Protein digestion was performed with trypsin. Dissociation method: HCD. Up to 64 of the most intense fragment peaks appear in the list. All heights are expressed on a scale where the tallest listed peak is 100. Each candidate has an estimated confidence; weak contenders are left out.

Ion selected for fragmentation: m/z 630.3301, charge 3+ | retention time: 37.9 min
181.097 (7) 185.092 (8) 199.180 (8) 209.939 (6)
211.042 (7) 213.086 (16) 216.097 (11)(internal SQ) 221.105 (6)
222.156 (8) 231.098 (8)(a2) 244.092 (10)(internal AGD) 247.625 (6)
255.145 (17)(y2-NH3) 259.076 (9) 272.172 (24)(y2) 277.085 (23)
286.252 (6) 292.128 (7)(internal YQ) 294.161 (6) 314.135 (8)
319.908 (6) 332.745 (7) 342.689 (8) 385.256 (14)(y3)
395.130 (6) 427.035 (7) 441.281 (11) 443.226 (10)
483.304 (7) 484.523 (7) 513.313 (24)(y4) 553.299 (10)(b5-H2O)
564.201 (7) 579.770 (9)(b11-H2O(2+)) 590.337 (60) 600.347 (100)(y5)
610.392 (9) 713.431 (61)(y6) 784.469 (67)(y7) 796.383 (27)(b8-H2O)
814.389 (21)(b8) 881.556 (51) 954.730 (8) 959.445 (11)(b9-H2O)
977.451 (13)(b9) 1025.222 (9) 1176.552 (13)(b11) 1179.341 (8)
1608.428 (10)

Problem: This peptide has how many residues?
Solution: It has 17 residues.

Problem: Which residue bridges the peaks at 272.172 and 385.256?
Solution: Peak-to-peak difference 113.084; matches leucine or isoleucine (L/I), residue mass 113.084.

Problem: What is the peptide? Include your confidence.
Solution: EELKAAGDYQALSQLPR (almost certain, 99%)